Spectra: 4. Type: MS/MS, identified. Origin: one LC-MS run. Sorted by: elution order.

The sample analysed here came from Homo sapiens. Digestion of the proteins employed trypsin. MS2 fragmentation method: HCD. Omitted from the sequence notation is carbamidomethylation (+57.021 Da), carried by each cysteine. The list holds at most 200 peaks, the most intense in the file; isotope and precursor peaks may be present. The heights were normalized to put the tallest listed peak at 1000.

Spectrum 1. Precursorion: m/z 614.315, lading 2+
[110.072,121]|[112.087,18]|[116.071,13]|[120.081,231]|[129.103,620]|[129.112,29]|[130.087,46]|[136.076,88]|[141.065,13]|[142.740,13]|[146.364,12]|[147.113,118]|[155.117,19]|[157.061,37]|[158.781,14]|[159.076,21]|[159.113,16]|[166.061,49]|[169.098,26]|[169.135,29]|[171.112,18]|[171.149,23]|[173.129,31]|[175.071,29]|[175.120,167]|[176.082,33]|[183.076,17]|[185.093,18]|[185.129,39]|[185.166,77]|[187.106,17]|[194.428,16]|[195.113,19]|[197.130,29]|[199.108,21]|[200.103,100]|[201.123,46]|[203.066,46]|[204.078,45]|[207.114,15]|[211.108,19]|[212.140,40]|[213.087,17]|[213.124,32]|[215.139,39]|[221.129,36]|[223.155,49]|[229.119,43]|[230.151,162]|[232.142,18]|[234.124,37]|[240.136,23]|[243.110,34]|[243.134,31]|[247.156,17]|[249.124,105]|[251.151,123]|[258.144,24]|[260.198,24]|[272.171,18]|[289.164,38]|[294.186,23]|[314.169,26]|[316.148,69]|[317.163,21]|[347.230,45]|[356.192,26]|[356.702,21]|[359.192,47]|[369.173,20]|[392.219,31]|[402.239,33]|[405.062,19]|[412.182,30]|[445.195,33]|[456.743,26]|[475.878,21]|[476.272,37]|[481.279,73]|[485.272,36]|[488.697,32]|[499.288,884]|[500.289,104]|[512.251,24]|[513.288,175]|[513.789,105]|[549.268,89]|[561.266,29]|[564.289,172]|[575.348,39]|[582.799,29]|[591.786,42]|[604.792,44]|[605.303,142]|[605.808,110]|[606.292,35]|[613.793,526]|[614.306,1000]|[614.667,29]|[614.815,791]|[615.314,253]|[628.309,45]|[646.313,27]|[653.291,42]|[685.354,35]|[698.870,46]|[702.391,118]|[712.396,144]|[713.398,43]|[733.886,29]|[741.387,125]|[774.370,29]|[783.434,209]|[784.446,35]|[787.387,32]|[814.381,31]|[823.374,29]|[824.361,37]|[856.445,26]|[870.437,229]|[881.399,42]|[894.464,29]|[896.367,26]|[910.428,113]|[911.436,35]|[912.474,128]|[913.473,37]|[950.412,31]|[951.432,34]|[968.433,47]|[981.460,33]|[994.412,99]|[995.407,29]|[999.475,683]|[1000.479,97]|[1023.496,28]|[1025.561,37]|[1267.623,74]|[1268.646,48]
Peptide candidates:
#1 SDLEAHVESLK, very strong, 99%
Explained peaks:
mz,ion
147.11,y1
260.20,y2
347.23,y3
476.27,y4
575.35,y5
712.40,y6
356.70,y6^2
783.43,y7
392.22,y7^2
912.47,y8
456.74,y8^2
1025.56,y9
513.29,y9^2
203.07,b2
316.15,b3
445.20,b4
653.29,b6
881.40,b8
968.43,b9
129.10,y1-H2O
130.09,y1-NH3
894.46,y8-H2O
950.41,b9-H2O
175.07,a2
605.30,precursor-H2O^2
314.17,int LEA
110.07,imm(H)
513.79,y9^2 13C
605.81,precursor-H2O^2 13C
713.40,y6 13C
913.47,y8 13C

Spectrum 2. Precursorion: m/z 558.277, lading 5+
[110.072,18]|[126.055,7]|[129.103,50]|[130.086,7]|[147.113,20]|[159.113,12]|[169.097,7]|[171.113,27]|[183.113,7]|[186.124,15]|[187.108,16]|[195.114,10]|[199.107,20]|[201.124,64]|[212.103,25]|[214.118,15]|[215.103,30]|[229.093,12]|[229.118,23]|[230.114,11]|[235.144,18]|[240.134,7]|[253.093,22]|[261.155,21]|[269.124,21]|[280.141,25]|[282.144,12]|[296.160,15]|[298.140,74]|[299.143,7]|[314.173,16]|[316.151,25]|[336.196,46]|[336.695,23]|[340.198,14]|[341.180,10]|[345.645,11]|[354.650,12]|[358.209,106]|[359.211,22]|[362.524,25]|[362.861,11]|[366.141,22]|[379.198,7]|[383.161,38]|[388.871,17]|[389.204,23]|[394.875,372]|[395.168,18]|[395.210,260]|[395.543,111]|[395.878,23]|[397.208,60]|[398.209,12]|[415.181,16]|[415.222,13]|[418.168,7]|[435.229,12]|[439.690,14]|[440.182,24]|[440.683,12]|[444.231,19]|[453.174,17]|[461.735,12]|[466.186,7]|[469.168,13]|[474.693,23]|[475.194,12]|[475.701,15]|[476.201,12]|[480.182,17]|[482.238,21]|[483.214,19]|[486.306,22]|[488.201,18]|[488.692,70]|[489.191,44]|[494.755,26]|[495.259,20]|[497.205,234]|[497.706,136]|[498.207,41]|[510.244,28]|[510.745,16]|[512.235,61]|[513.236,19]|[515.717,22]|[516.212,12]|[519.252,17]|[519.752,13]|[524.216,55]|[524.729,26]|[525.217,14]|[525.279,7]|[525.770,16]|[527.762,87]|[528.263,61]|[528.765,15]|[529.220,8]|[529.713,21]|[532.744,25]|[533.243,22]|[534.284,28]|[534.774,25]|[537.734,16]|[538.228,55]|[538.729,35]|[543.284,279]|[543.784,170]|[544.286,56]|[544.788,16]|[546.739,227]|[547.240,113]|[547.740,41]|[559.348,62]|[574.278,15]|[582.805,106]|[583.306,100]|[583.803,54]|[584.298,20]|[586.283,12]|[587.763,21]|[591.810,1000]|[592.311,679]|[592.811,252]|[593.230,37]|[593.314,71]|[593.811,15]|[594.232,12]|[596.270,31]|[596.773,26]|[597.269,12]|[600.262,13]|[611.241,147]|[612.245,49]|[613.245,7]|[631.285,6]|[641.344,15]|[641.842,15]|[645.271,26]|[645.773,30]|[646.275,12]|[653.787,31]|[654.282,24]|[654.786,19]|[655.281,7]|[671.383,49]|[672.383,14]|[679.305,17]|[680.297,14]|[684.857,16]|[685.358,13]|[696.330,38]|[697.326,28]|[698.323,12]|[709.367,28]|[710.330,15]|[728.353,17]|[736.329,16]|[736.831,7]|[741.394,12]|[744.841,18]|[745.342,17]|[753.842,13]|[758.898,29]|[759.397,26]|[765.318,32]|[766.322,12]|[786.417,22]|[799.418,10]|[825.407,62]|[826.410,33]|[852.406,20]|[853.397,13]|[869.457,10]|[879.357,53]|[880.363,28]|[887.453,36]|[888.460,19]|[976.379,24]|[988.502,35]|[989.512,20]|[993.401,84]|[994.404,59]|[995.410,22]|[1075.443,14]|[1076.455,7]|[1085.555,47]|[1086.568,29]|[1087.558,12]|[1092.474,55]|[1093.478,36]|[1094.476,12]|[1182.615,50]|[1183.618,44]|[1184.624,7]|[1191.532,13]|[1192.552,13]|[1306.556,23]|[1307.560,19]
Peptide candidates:
#1 AAHDESPGNNVVDISVPPTTDGQKPNK, very strong, 99%
Explained peaks:
mz,ion
147.11,y1
261.16,y2
358.21,y3
486.31,y4
671.38,y6
336.20,y6^2
786.42,y7
887.45,y8
444.23,y8^2
988.50,y9
494.76,y9^2
1085.56,y10
543.28,y10^2
362.52,y10^3
1182.62,y11
591.81,y11^2
394.88,y11^3
641.34,y12^2
684.86,y13^2
741.39,y14^2
280.14,b3
395.17,b4
524.22,b5
611.24,b6
354.65,b7^2
765.32,b8
383.16,b8^2
879.36,b9
440.18,b9^2
993.40,b10
497.21,b10^2
1092.47,b11
546.74,b11^2
1191.53,b12
596.27,b12^2
1306.56,b13
653.79,b13^2
710.33,b14^2
753.84,b15^2
129.10,y1-H2O
130.09,y1-NH3
340.20,y3-H2O
341.18,y3-NH3
235.14,y4-NH3^2
869.46,y8-H2O
435.23,y8-H2O^2
534.28,y10-H2O^2
534.77,y10-NH3^2
582.81,y11-H2O^2
593.23,b6-H2O
345.65,b7-H2O^2
976.38,b10-NH3
488.20,b10-H2O^2
488.69,b10-NH3^2
1075.44,b11-NH3
537.73,b11-H2O^2
538.23,b11-NH3^2
587.76,b12-NH3^2
645.27,b13-NH3^2
744.84,b15-H2O^2
159.11,int SV-CO
169.10,int SV-H2O
171.11,int PT-CO
183.11,int IS-H2O
186.12,int NV-CO
187.11,int SV
195.11,int PP
199.11,int PT
201.12,int IS
212.10,int PN
214.12,int NV
215.10,int VD
229.09,int NN
229.12,int DI
253.09,int HD
269.12,int PGN
296.16,int PPT
298.14,int DIS-H2O
314.17,int VVD
316.15,int DIS
397.21,int PPTT
415.18,int PTTD
415.22,int VDIS
453.17,int AHDE
469.17,int HDES
482.24,int PGNNV
512.24,int PPTTD
600.26,int PTTDGQ
110.07,imm(H)
299.14,int DIS-H2O 13C
336.70,y6^2 13C
359.21,y3 13C
362.86,y10^3 13C
395.21,y11^3 13C
395.54,y11^3 13C2
395.88,y11^3 13C3
398.21,int PPTT 13C
440.68,b9^2 13C
489.19,b10-NH3^2 13C
495.26,y9^2 13C
497.71,b10^2 13C
498.21,b10^2 13C2
513.24,int PPTTD 13C
525.22,b5 13C
538.73,b11-NH3^2 13C
543.78,y10^2 13C
544.29,y10^2 13C2
544.79,y10^2 13C3
547.24,b11^2 13C
547.74,b11^2 13C2
583.31,y11-H2O^2 13C
583.80,y11-H2O^2 13C2
592.31,y11^2 13C
592.81,y11^2 13C2
593.31,y11^2 13C3
594.23,b6-H2O 13C
596.77,b12^2 13C
612.25,b6 13C
613.25,b6 13C2
641.84,y12^2 13C
645.77,b13-NH3^2 13C
646.28,b13-NH3^2 13C2
672.38,y6 13C
685.36,y13^2 13C
745.34,b15-H2O^2 13C
766.32,b8 13C
880.36,b9 13C
888.46,y8 13C
989.51,y9 13C
994.40,b10 13C
995.41,b10 13C2
1076.46,b11-NH3 13C
1086.57,y10 13C
1093.48,b11 13C
1094.48,b11 13C2
1183.62,y11 13C
1184.62,y11 13C2
1307.56,b13 13C

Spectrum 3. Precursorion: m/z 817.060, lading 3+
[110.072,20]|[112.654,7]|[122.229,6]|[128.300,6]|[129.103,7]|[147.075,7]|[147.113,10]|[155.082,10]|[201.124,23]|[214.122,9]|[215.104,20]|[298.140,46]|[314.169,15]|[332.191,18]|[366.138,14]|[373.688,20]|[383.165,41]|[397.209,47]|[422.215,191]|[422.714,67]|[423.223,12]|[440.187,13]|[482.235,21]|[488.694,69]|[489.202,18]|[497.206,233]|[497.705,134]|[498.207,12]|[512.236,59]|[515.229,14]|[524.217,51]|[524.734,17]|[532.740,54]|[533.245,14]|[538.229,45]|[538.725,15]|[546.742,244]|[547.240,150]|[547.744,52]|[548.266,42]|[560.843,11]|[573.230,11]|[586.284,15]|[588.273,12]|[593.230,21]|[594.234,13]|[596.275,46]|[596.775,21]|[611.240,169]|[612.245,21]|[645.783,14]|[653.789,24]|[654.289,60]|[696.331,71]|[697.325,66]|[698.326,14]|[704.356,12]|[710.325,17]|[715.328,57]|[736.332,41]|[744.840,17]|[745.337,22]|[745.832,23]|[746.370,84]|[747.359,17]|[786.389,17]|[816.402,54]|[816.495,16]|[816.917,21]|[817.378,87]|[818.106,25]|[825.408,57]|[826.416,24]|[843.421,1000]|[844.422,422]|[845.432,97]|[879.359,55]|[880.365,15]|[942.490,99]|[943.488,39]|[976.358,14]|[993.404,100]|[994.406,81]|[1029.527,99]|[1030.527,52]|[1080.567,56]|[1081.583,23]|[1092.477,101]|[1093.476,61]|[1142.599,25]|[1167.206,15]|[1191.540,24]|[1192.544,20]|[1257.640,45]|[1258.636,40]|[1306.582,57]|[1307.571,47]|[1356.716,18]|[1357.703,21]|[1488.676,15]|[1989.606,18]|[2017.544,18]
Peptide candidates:
#1 AAHDESPGNNVVDISVPPTTDGQK selected as M+1, strong, 90%
Explained peaks:
mz,ion
147.11,y1
332.19,y3
548.27,y5
746.37,y7
373.69,y7^2
843.42,y8
422.22,y8^2
942.49,y9
1029.53,y10
1142.60,y11
1257.64,y12
1356.72,y13
524.22,b5
611.24,b6
383.17,b8^2
879.36,b9
440.19,b9^2
993.40,b10
497.21,b10^2
1092.48,b11
546.74,b11^2
1191.54,b12
596.28,b12^2
1306.58,b13
653.79,b13^2
710.33,b14^2
129.10,y1-H2O
825.41,y8-H2O
593.23,b6-H2O
976.36,b10-NH3
488.69,b10-NH3^2
538.23,b11-NH3^2
1488.68,b15-H2O
744.84,b15-H2O^2
745.34,b15-NH3^2
155.08,int PG
201.12,int IS
215.10,int VD
314.17,int VVD
397.21,int PPTT
482.24,int PGNNV
512.24,int PPTTD
110.07,imm(H)
422.71,y8^2 13C
497.71,b10^2 13C
498.21,b10^2 13C2
547.24,b11^2 13C
547.74,b11^2 13C2
594.23,b6-H2O 13C
596.78,b12^2 13C
612.25,b6 13C
654.29,b13^2 13C
826.42,y8-H2O 13C
844.42,y8 13C
845.43,y8 13C2
880.37,b9 13C
943.49,y9 13C
994.41,b10 13C
1030.53,y10 13C
1093.48,b11 13C
1192.54,b12 13C
1258.64,y12 13C

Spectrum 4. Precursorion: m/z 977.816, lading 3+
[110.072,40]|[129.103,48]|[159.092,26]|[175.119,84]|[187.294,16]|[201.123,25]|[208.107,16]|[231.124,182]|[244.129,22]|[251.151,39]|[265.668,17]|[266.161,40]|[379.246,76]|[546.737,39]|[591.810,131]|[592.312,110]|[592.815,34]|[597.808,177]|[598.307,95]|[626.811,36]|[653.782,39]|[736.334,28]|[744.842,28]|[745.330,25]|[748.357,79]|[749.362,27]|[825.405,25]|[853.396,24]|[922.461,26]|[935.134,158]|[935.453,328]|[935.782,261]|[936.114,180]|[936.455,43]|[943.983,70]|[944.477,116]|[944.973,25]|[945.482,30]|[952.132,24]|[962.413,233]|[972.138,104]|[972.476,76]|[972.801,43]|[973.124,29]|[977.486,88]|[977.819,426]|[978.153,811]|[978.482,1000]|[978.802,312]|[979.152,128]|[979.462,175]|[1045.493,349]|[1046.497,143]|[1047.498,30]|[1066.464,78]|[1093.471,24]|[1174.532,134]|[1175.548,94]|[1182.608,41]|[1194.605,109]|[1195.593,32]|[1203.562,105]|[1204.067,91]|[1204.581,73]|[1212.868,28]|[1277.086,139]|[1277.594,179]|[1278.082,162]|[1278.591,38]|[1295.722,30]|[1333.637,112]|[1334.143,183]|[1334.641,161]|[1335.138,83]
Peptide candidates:
#1 KHLFSSTENLAAGSWKEPAEGGGLSSDR, strong, 90%
Explained peaks:
mz,ion
175.12,y1
748.36,y8
1045.49,y11
1174.53,y12
1203.56,y24^2
1277.09,y25^2
1333.64,y26^2
266.16,b2
379.25,b3
943.98,b17^2
935.45,b17-NH3^2
972.14,precursor-NH3^3
977.82,precursor^3
201.12,int LS
251.15,int HL
110.07,imm(H)
159.09,imm(W)
749.36,y8 13C
944.48,b17^2 13C
944.97,b17^2 13C2
945.48,b17^2 13C3
972.48,precursor-NH3^3 13C
978.15,precursor^3 13C
978.48,precursor^3 13C2
1046.50,y11 13C
1047.50,y11 13C2
1204.07,y24^2 13C
1277.59,y25^2 13C
1334.14,y26^2 13C
1334.64,y26^2 13C2
1335.14,y26^2 13C3